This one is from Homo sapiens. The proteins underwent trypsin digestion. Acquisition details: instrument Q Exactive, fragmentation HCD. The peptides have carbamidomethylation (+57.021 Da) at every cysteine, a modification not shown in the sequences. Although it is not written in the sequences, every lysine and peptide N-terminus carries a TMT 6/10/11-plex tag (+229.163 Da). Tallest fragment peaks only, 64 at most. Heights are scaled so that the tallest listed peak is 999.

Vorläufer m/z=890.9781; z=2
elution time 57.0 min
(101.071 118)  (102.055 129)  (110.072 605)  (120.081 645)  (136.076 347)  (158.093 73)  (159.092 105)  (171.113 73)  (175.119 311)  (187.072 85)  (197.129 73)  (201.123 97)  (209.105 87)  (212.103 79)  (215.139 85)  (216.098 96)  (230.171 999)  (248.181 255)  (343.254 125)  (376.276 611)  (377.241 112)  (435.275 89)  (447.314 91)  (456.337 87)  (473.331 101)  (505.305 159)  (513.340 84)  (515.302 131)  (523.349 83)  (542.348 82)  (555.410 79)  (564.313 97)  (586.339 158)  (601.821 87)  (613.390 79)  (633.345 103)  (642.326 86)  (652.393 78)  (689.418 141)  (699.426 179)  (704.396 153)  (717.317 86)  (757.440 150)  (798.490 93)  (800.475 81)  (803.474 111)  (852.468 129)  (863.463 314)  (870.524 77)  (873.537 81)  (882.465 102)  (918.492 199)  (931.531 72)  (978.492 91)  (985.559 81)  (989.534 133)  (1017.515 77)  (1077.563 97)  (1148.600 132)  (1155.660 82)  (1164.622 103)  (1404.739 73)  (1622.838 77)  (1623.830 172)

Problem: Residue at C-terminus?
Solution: Arginine, written R.

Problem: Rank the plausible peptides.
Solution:
1. FQQAVDAVEEFLR, 0.99

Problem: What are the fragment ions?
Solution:
- 175.119: y1 +R
- 435.275: y3 +FL
- 564.313: y4 +E
- 863.463: y7 +AVE
- 978.492: y8 +D
- 1077.563: y9 +V
- 1148.600: y10 +A
- 1404.739: y12 +QQ
- 377.241: b1 +F
- 505.305: b2 +Q
- 633.345: b3 +Q
- 704.396: b4 +A
- 803.474: b5 +V
- 918.492: b6 +D
- 989.534: b7 +A
- 158.093: y1-17
- 882.465: precursor-17^2+
- 101.071: immonium Q
- 102.055: immonium E
- 120.081: immonium F
- 230.171: intact tag